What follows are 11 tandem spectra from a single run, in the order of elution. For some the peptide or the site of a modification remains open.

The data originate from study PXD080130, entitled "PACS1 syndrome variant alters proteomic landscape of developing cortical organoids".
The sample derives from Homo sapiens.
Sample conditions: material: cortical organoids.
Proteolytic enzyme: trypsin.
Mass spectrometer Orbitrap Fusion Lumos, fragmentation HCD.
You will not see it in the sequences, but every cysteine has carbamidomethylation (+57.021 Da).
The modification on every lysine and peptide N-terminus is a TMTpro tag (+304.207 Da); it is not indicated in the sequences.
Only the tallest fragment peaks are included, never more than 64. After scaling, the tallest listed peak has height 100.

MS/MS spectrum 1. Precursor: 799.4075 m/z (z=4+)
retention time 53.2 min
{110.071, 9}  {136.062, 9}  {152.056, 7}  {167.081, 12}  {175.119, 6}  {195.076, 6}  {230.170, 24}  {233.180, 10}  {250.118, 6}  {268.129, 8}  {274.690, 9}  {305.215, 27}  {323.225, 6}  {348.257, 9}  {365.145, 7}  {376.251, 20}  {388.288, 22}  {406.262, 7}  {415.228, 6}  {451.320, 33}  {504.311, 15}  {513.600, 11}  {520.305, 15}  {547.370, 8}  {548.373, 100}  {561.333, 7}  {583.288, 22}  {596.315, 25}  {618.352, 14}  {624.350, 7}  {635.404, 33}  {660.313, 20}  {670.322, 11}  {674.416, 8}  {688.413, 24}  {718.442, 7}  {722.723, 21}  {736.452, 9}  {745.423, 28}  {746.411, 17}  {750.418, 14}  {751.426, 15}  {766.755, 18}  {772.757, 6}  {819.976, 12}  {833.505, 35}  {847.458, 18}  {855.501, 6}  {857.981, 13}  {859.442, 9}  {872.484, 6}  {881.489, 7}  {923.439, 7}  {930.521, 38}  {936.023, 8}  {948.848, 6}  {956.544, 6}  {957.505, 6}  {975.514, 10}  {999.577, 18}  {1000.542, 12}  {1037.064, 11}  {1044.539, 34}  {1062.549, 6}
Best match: AQGGQTQSPTKS(ph)HTPS(ph)PTSPK
Conf.: 0.35
Could also be: AQGGQTQSPTKSHT(ph)PS(ph)PTSPK (confidence 0.25); AQGGQTQSPT(ph)KSHTPS(ph)PTSPK (confidence 0.20); AQGGQTQS(ph)PTKSHTPS(ph)PTSPK (confidence 0.15)
The doubt is over which residue is modified.
Fragment annotation (first sequence):
451.320: y1
548.373: y2
274.690: y2^2
635.404: y3
736.452: y4
833.505: y5
376.251: b1
504.311: b2
561.333: b3
618.352: b4
746.411: b5
847.458: b6
975.514: b7
1062.549: b8
718.442: y4-H2O
999.577: y7-H3PO4
957.505: b7-H2O
1044.539: b8-H2O
881.489: b12-H3PO4^2
1000.542: b14-H3PO4^2
348.257: a1
110.071: imm H
305.215: cleaved tag

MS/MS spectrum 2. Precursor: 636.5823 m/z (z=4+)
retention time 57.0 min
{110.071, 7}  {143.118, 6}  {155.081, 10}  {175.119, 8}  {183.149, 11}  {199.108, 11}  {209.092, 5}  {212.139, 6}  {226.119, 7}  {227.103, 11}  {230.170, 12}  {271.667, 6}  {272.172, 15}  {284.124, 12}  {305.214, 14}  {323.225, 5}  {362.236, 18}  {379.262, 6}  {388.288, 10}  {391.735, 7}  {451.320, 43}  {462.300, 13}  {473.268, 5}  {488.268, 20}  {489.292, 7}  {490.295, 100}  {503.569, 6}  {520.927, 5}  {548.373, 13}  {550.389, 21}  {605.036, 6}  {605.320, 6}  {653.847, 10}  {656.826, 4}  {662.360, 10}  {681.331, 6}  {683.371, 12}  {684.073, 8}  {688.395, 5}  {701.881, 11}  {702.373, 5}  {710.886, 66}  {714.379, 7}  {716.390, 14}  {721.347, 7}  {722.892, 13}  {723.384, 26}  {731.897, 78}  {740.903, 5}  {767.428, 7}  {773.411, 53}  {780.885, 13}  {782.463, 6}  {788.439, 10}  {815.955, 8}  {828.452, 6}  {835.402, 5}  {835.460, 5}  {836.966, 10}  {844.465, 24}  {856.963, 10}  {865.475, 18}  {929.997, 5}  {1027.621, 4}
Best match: GQPEGPLPSSSPRS(ph)PSGLRPR
Conf.: 0.50
Could also be: GQPEGPLPSSS(ph)PRSPSGLRPR (confidence 0.20); GQPEGPLPSS(ph)SPRSPSGLRPR (confidence 0.15); GQPEGPLPS(ph)SSPRSPSGLRPR (confidence 0.10)
The doubt is over which residue is modified.
Fragment annotation (first sequence):
175.119: y1
272.172: y2
782.463: y7
391.735: y7^2
780.885: y14^2
520.927: y14^3
362.236: b1
490.295: b2
716.390: b4
773.411: b5
683.371: y13-H3PO4^2
731.897: y14-H3PO4^2
788.439: y15-H3PO4^2
836.966: y16-H3PO4^2
865.475: y17-H3PO4^2
929.997: y18-H3PO4^2
473.268: b2-NH3
462.300: a2
688.395: a4
155.081: int. GP
199.108: int. PE-CO
209.092: int. PE-H2O
226.119: int. QP
227.103: int. PE
284.124: int. PEG
305.214: cleaved tag

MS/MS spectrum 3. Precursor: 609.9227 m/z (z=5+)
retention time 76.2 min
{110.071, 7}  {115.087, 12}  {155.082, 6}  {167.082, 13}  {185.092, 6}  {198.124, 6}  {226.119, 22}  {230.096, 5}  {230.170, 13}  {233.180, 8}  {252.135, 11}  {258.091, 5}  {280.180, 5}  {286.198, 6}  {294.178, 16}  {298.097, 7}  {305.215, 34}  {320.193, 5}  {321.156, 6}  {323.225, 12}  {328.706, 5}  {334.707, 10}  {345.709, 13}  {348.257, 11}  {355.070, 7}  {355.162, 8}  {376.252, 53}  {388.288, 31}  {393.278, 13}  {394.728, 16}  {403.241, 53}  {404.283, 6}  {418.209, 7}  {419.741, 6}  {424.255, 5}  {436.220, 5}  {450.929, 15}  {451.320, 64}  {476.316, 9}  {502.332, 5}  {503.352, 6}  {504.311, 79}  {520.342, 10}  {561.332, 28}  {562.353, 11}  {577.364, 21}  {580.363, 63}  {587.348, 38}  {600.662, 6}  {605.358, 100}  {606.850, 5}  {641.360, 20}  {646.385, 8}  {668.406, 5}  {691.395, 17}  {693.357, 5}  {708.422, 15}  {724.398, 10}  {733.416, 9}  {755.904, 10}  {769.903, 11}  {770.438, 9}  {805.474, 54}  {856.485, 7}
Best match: AQTPPGPSLSGSKS(ph)PCPQEK
Conf.: 0.45
Could also be: AQTPPGPS(ph)LSGSKSPCPQEK (confidence 0.20); AQTPPGPSLS(ph)GSKSPCPQEK (confidence 0.15); AQTPPGPSLSGS(ph)KSPCPQEK (confidence 0.10)
The doubt is over which residue is modified.
Fragment annotation (first sequence):
451.320: y1
580.363: y2
708.422: y3
805.474: y4
403.241: y4^2
376.252: b1
504.311: b2
605.358: b3
856.485: b6
562.353: y2-H2O
691.395: y3-NH3
345.709: y3-H2O^2
394.728: y4-NH3^2
587.348: b3-H2O
348.257: a1
476.316: a2
577.364: a3
155.082: int. PG
167.082: int. PS-H2O
185.092: int. PS
198.124: int. PQ-CO
226.119: int. PQ
230.096: int. PC-CO
252.135: int. PPG
258.091: int. PC
355.162: int. PQE
436.220: int. PPGPS
502.332: int. SK-H2O
520.342: int. SK
305.215: cleaved tag

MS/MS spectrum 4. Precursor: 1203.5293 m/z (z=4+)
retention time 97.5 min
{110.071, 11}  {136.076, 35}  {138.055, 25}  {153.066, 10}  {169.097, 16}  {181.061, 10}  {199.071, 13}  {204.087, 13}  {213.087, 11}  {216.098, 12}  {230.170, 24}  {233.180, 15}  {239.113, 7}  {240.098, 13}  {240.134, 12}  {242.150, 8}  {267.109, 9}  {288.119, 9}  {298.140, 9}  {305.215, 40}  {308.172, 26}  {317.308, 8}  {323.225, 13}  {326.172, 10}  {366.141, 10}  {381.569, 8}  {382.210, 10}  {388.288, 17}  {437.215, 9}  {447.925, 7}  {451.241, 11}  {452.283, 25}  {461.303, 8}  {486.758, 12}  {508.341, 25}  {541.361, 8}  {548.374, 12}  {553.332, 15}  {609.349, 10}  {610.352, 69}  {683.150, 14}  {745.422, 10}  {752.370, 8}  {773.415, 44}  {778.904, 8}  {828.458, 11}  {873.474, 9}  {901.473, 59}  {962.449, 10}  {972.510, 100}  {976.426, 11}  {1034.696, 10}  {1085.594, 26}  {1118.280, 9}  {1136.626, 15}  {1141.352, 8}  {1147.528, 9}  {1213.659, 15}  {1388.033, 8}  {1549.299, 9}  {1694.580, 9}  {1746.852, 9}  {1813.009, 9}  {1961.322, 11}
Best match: FTGYQAIQQQSSSETEGEGGNTADASS(ph)EEEGDRVEEDGK
Conf.: 0.15
Could also be: FTGYQAIQQQSSS(ph)ETEGEGGNTADASSEEEGDRVEEDGK (confidence 0.15); FTGYQAIQQQSSSETEGEGGNTADAS(ph)SEEEGDRVEEDGK (confidence 0.15); FTGYQAIQQQSS(ph)SETEGEGGNTADASSEEEGDRVEEDGK (confidence 0.15)
The doubt is over which residue is modified.
Fragment annotation (first sequence):
508.341: y2
1136.626: y7
452.283: b1
553.332: b2
610.352: b3
773.415: b4
901.473: b5
972.510: b6
1085.594: b7
1213.659: b8
745.422: a4
873.474: a5
216.098: int. QS
242.150: int. IQ
288.119: int. TEG
136.076: imm Y
305.215: cleaved tag

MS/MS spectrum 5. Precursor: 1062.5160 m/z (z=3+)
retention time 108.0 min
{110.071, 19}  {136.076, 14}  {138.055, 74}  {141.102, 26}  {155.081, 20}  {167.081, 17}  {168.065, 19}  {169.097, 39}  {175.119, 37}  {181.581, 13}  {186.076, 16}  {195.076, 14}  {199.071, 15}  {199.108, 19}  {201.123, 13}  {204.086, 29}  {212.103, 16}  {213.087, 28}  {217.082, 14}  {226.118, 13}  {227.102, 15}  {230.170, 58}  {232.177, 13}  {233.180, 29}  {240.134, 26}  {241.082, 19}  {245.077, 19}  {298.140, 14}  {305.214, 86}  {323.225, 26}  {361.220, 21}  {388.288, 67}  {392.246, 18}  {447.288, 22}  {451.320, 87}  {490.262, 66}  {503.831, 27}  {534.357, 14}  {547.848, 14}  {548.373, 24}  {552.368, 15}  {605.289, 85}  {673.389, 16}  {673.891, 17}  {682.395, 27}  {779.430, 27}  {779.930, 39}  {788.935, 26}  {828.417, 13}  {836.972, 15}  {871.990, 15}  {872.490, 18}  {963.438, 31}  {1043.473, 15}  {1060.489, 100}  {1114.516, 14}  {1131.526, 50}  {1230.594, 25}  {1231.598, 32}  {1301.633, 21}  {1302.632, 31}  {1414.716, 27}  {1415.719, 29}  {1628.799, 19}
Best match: SKS(ph)ISSS(ph)NPDLAVAPGSVDDEVSR
Conf.: 0.35
Could also be: SKS(ph)ISS(ph)SNPDLAVAPGSVDDEVSR (confidence 0.25); SKS(ph)IS(ph)SSNPDLAVAPGSVDDEVSR (confidence 0.25)
The doubt is over which residue is modified.
Fragment annotation (first sequence):
175.119: y1
361.220: y3
490.262: y4
605.289: y5
963.438: y9
1060.489: y10
1131.526: y11
1230.594: y12
1301.633: y13
1414.716: y14
392.246: b1
1043.473: y10-NH3
447.288: b3-H3PO4^2
503.831: b4-H3PO4^2
226.118: int. APG
305.214: cleaved tag
1231.598: y12 13C
1302.632: y13 13C
1415.719: y14 13C

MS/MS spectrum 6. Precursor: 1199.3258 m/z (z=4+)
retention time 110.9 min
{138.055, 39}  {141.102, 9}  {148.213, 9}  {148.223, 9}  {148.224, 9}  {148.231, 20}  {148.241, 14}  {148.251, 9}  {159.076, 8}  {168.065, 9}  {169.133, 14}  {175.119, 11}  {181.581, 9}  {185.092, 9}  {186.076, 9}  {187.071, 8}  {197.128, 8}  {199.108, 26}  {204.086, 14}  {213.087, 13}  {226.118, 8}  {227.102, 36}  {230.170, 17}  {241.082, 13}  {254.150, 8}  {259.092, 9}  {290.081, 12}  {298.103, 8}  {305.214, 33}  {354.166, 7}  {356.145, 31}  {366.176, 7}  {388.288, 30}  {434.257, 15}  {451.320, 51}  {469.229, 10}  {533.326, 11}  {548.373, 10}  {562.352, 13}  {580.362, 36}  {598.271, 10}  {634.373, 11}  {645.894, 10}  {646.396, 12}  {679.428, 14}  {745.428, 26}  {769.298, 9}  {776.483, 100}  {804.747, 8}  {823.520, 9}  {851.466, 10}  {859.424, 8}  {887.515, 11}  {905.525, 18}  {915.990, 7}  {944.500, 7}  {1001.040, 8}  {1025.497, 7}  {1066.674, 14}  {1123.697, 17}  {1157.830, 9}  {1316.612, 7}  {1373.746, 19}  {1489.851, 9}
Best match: EVTKGPAES(ph)PDEGITTTEGEGECEQTPEELEPVEK
Conf.: 0.99
Theoretical neutral mass: 4793.2824 Da
Stretches of unproven order: P6-A7, E8-T26, P27-L30
Fragment annotation:
451.320: y1
580.362: y2
679.428: y3
776.483: y4
905.525: y5
1373.746: y9
434.257: b1
533.326: b2
634.373: b3
1066.674: b4
1123.697: b5
562.352: b5^2
646.396: b7^2
887.515: y5-H2O
1489.851: b9-H3PO4
745.428: b9-H3PO4^2
851.466: b11-H3PO4^2
915.990: b12-H3PO4^2
944.500: b13-H3PO4^2
1001.040: b14-H3PO4^2
159.076: int. EG-CO
169.133: int. PV-CO
185.092: int. PD-CO
187.071: int. EG
197.128: int. PV
199.108: int. TP
213.087: int. PD
226.118: int. GPA
227.102: int. PE
241.082: int. EE-H2O
259.092: int. EE
290.081: int. EC
356.145: int. PEE
469.229: int. PEEL
598.271: int. PEELE
305.214: cleaved tag

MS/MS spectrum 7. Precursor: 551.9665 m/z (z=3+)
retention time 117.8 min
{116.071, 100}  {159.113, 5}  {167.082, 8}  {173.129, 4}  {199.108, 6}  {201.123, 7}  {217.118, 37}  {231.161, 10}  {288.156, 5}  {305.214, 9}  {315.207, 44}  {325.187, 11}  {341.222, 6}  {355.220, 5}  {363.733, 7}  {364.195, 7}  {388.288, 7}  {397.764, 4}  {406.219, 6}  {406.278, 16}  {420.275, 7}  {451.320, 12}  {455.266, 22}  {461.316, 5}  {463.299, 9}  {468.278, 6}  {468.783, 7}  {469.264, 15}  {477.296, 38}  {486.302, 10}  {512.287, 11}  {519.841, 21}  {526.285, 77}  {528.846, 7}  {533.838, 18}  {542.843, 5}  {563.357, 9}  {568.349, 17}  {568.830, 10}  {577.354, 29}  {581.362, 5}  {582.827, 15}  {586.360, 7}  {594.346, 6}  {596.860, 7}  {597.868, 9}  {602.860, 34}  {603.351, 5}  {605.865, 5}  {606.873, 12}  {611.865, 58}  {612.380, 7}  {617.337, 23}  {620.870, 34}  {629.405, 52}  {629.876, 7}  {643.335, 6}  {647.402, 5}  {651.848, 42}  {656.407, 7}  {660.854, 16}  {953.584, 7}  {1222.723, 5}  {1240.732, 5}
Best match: RVS(ph)PLNLSSVTP
Conf.: 0.99
Theoretical neutral mass: 1652.8823 Da
Stretches of unproven order: V2-S3, P4-L5, S8-V10
Fragment annotation:
116.071: y1
217.118: y2
461.316: b1
231.161: b1^2
364.195: b3^2
469.264: b5^2
526.285: b6^2
582.827: b7^2
199.108: y2-H2O
629.405: b3-H3PO4
315.207: b3-H3PO4^2
363.733: b4-H3PO4^2
420.275: b5-H3PO4^2
953.584: b6-H3PO4
477.296: b6-H3PO4^2
533.838: b7-H3PO4^2
577.354: b8-H3PO4^2
617.337: b8-H2O^2
1240.732: b9-H3PO4
620.870: b9-H3PO4^2
660.854: b9-H2O^2
173.129: int. LS-CO
201.123: int. LS
288.156: int. LSS
325.187: int. PLN
305.214: cleaved tag

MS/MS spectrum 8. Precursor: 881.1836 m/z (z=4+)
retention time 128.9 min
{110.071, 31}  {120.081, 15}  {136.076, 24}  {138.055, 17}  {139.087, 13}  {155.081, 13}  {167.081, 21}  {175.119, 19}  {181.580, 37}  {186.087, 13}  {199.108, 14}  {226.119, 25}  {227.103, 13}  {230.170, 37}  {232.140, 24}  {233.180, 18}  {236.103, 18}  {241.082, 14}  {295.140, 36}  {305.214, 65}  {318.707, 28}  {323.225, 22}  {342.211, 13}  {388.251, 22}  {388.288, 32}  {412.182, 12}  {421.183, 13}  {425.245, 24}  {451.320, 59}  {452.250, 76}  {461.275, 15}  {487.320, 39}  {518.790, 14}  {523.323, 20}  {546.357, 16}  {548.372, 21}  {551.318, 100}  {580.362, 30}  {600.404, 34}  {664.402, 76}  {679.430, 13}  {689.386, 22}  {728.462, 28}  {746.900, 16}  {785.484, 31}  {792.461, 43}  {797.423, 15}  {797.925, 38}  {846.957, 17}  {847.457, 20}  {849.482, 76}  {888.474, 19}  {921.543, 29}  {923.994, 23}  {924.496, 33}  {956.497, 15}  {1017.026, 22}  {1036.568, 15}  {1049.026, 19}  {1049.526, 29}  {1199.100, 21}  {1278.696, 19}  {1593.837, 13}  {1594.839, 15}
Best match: M(ox)VIQGPSS(ph)PQGEAM(ox)VTDVLEDQKEGR
Conf.: 0.85
Could also be: M(ox)VIQGPS(ph)SPQGEAM(ox)VTDVLEDQKEGR (confidence 0.15)
The doubt is over which residue is modified.
Theoretical neutral mass: 3520.7076 Da
Stretches of unproven order: P6-Q10, G11-M14, L19-E20, Q22-E24
Fragment annotation (first sequence):
175.119: y1
232.140: y2
921.543: y5
461.275: y5^2
1036.568: y6
518.790: y6^2
1278.696: y8
689.386: y9^2
746.900: y10^2
1593.837: y11
797.423: y11^2
846.957: y12^2
1049.026: y16^2
452.250: b1
551.318: b2
664.402: b3
792.461: b4
849.482: b5
1017.026: y16-CH4SO^2
487.320: b2-CH4SO
600.404: b3-CH4SO
728.462: b4-CH4SO
785.484: b5-CH4SO
523.323: a2
412.182: int. PQGE
305.214: cleaved tag
847.457: y12^2 13C
1049.526: y16^2 13C
1594.839: y11 13C

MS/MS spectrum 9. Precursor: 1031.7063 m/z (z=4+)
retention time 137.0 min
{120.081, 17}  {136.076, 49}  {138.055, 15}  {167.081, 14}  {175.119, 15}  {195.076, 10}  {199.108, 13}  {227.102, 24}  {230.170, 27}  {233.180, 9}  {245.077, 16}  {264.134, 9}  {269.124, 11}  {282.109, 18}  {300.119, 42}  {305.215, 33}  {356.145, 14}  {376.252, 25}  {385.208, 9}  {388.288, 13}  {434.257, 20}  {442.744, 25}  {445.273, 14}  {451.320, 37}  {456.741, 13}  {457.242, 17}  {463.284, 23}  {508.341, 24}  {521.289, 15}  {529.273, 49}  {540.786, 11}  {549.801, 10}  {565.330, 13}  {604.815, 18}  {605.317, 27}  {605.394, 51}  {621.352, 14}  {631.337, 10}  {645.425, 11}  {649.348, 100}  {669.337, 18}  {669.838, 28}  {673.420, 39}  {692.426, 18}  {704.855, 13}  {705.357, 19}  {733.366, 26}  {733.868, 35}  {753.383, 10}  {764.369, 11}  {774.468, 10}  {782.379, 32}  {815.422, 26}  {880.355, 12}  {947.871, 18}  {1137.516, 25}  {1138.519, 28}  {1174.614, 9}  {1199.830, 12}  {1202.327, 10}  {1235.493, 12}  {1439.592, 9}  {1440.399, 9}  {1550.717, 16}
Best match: ESQPS(ph)PPAQEAGYSTLAQSYPSDLPEEPSS(ph)PQER
Conf.: 0.50
Could also be: ESQPS(ph)PPAQEAGYSTLAQSYPSDLPEEPS(ph)SPQER (confidence 0.10)
The doubt is over which residue is modified.
Fragment annotation (first sequence):
175.119: y1
529.273: y4
880.355: y7
1235.493: y10
434.257: b1
521.289: b2
649.348: b3
782.379: y7-H3PO4
1137.516: y10-H3PO4
631.337: b3-H2O
815.422: b5-H3PO4
621.352: a3
282.109: int. PSD-H2O
300.119: int. PSD
356.145: int. PEE
136.076: imm Y
305.215: cleaved tag
1138.519: y10-H3PO4 13C

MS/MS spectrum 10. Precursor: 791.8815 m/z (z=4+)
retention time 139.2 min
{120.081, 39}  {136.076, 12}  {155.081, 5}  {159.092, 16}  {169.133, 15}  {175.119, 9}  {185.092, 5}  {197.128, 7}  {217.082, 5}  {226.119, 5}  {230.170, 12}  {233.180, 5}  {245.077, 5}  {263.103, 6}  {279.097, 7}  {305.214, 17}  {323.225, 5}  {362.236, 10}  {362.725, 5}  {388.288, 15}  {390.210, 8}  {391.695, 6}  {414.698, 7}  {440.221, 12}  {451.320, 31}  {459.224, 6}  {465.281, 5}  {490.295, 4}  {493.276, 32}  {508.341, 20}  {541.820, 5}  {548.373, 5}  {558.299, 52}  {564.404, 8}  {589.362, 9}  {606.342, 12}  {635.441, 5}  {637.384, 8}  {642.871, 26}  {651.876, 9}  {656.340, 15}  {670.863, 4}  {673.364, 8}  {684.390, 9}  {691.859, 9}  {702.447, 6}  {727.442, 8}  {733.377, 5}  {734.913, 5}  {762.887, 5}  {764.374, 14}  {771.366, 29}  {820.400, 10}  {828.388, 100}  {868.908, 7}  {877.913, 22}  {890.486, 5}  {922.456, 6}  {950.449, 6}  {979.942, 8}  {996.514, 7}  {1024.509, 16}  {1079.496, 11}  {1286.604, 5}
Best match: GMYDGPVFDLTTT(ph)PKGGT(ph)PAGSAR
Conf.: 0.95
Theoretical neutral mass: 3163.4948 Da
Stretches of unproven order: P6-V7, F8-D9, L10-T13, P14-T18, P19-A20, G21-A23
Fragment annotation:
175.119: y1
390.210: y4
558.299: y6
691.859: y11^2
362.236: b1
493.276: b2
656.340: b3
771.366: b4
828.388: b5
1024.509: b7
1286.604: b9
642.871: y11-H3PO4^2
733.377: y12-H3PO4^2
465.281: a2
996.514: a7
155.081: int. GP
169.133: int. PV-CO
197.128: int. PV
226.119: int. PAG
263.103: int. FD
279.097: int. YD
459.224: int. PVFD
120.081: imm F
136.076: imm Y
305.214: cleaved tag

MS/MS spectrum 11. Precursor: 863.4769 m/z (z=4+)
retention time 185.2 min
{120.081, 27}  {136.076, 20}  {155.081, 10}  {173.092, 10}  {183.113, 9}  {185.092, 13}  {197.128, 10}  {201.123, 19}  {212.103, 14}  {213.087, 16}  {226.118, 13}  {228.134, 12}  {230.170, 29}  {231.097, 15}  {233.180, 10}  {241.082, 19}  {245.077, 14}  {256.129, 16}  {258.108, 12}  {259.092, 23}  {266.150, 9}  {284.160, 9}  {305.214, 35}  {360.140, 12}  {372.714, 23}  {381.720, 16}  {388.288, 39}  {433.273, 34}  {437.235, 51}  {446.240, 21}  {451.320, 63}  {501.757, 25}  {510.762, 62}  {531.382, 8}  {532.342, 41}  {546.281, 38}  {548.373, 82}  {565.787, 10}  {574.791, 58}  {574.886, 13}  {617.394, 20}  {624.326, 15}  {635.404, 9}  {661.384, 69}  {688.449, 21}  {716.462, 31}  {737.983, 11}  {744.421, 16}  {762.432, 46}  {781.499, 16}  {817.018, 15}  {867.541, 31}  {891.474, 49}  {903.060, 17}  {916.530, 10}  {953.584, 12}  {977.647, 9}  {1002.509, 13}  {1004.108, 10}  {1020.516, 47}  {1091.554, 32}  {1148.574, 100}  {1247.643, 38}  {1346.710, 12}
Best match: QVETEEAGVVTTATASVNLKVS(ph)PK
Conf.: 0.99
Theoretical neutral mass: 3449.8840 Da
Stretches of unproven order: T11-A13, T14-S22
Fragment annotation:
451.320: y1
548.373: y2
916.530: y11^2
433.273: b1
532.342: b2
661.384: b3
762.432: b4
891.474: b5
1020.516: b6
1091.554: b7
1148.574: b8
1247.643: b9
1346.710: b10
617.394: y3-H3PO4
716.462: y4-H3PO4
574.886: y5-H3PO4^2
688.449: y7-H3PO4^2
737.983: y8-H3PO4^2
781.499: y9-H3PO4^2
817.018: y10-H3PO4^2
867.541: y11-H3PO4^2
903.060: y12-H3PO4^2
953.584: y13-H3PO4^2
1004.108: y14-H3PO4^2
744.421: b4-H2O
1002.509: b6-H2O
155.081: int. TA-H2O
173.092: int. TA
183.113: int. VT-H2O
201.123: int. VT
213.087: int. ET-H2O
228.134: int. NL
231.097: int. ET
241.082: int. EE-H2O
258.108: int. EAG
259.092: int. EE
360.140: int. ETE
305.214: cleaved tag